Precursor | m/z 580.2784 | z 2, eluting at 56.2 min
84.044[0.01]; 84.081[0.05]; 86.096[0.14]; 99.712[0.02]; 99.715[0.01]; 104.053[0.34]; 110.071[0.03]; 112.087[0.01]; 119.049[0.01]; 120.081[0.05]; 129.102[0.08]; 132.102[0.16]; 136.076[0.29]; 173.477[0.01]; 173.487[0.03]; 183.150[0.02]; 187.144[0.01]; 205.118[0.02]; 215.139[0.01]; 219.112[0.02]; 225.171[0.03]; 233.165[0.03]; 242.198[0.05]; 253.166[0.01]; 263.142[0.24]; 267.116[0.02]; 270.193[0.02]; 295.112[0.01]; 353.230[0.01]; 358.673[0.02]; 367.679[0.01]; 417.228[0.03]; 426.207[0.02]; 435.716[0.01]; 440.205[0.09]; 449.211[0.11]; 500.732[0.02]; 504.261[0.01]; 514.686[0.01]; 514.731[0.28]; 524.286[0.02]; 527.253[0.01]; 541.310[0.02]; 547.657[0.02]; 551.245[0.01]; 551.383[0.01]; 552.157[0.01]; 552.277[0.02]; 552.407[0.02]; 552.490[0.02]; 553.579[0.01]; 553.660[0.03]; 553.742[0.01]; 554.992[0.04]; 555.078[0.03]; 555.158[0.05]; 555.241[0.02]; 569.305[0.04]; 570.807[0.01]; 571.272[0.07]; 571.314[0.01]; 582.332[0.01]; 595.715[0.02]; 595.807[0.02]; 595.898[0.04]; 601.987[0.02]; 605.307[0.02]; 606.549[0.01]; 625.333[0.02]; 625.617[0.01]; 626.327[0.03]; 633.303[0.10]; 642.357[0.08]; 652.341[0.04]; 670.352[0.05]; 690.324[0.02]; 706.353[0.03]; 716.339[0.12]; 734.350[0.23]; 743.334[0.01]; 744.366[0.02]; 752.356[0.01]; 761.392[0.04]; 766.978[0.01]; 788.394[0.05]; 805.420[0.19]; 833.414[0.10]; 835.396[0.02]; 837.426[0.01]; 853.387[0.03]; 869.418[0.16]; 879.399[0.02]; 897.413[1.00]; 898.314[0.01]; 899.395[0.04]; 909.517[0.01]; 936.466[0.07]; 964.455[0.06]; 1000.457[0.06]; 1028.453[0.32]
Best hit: RIM(ox)SETYML
ID confidence: very strong, 99%
Other possibilities: none
Modified residues: oxidation on M3 | Molecular formula: C49H82N12O16S2 | Theoretical neutral mass: 1158.5413 Da | Precursor error: +0.8 ppm | Bonds covered: 7 of 8 | Organism: Homo sapiens | Observed mass: 1158.542 Da
Labelled peaks: 84.044 (imm E-H2O), 86.096 (imm L/I), 104.053 (imm M), 112.087 (imm R-NH3), 132.102 (y1), 136.076 (imm Y), 242.198 (a2), 253.166 (b2-NH3), 263.142 (y2), 267.116 (internal YM-CO), 270.193 (b2), 295.112 (internal YM), 353.230 (b3-CH4SO), 358.673 (b6-H2O 2+), 367.679 (b6 2+), 417.228 (b3), 426.207 (y3), 440.205 (b7-H2O 2+), 449.211 (b7 2+), 504.261 (b4), 514.731 (b8 2+), 527.253 (y4), 569.305 (b5-CH4SO), 571.272 (precursor-H2O 2+), 605.307 (a5), 633.303 (b5), 670.352 (b6-CH4SO), 706.353 (a6), 716.339 (b6-H2O), 734.350 (b6), 743.334 (y6), 833.414 (b7-CH4SO), 869.418 (a7), 879.399 (b7-H2O), 897.413 (b7), 964.455 (b8-CH4SO), 1000.457 (a8), 1028.453 (b8)

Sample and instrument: The sample originates from Homo sapiens. Conditions of this sample: run type: fraction series; strain: SK-N-MC expressing HLA-A*02:01; material: cells; health: Ewing sarcoma; treatment: interferon gamma; dose: 100 IU/mL; time: 24 h; extract: HLA class I peptides (bb7.2 immunoprecipitation); fraction: 3. Protease treatment was omitted before the peptides were measured. Instrument used: Orbitrap Fusion. Fragmentation used: HCD.